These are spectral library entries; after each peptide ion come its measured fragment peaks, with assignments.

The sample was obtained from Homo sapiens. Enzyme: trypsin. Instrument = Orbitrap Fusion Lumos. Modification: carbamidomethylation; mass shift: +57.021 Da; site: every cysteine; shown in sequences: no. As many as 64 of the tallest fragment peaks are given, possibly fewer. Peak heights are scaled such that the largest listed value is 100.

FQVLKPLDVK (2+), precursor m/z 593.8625
[
	peak_mz:110.0707; height:16
	peak_mz:120.0802; height:65; assignment:immonium F
	peak_mz:129.1016; height:100; assignment:y1-H2O
	peak_mz:130.0856; height:21; assignment:y1-NH3
	peak_mz:136.0752; height:16
	peak_mz:141.1016; height:12
	peak_mz:147.1121; height:41; assignment:y1
	peak_mz:159.0912; height:17
	peak_mz:165.1016; height:22
	peak_mz:169.0963; height:10
	peak_mz:175.1183; height:17
	peak_mz:186.1231; height:33
	peak_mz:187.1068; height:13
	peak_mz:187.1435; height:15
	peak_mz:195.0875; height:10
	peak_mz:199.1070; height:36
	peak_mz:201.0860; height:8
	peak_mz:201.1231; height:8
	peak_mz:212.1028; height:9
	peak_mz:214.1182; height:20
	peak_mz:227.1022; height:25
	peak_mz:240.0968; height:10
	peak_mz:246.1806; height:44; assignment:y2
	peak_mz:258.1086; height:10
	peak_mz:259.1071; height:12; assignment:b2-NH3
	peak_mz:263.1018; height:8
	peak_mz:276.1341; height:52; assignment:b2
	peak_mz:298.1387; height:16
	peak_mz:315.2021; height:46
	peak_mz:326.1719; height:9; assignment:int(PLD)
	peak_mz:327.2026; height:16
	peak_mz:328.1131; height:10
	peak_mz:369.1393; height:23
	peak_mz:375.2025; height:19; assignment:b3
	peak_mz:386.2389; height:20
	peak_mz:439.1713; height:13
	peak_mz:446.2717; height:12
	peak_mz:480.2543; height:10
	peak_mz:496.1936; height:37
	peak_mz:516.2745; height:11
	peak_mz:559.3555; height:17
	peak_mz:567.2643; height:9
	peak_mz:571.3439; height:31; assignment:y5
	peak_mz:584.8201; height:26
	peak_mz:629.2176; height:10
	peak_mz:630.3099; height:11
	peak_mz:633.2836; height:10
	peak_mz:634.2885; height:15
	peak_mz:688.4009; height:24
	peak_mz:699.4387; height:12; assignment:y6
	peak_mz:745.3354; height:12
	peak_mz:746.3653; height:10
	peak_mz:747.3693; height:14
	peak_mz:789.3734; height:10
	peak_mz:801.4787; height:15
	peak_mz:812.5206; height:22; assignment:y7
	peak_mz:859.4536; height:8
	peak_mz:860.4535; height:16
	peak_mz:873.2861; height:8
	peak_mz:911.5869; height:28; assignment:y8
	peak_mz:929.5287; height:16
	peak_mz:941.5423; height:12; assignment:b8
	peak_mz:946.4691; height:19
	peak_mz:973.5266; height:26
]
Conf.: almost certain